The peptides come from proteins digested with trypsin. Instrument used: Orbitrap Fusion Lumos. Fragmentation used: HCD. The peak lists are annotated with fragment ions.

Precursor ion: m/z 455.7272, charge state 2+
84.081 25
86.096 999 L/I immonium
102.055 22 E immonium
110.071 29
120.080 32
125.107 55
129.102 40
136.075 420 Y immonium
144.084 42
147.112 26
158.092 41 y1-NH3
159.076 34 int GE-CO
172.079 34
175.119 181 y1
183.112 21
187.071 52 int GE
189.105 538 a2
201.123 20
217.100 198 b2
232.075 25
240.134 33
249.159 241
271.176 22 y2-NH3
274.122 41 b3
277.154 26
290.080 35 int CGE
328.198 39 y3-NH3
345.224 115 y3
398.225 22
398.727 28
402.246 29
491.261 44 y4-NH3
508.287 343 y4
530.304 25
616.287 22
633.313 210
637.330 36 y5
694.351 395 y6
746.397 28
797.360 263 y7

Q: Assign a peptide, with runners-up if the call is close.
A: LCGEYGLR - 0.99

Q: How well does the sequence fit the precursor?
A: Error in ppm: +2.2 (calculated m/z 455.7262).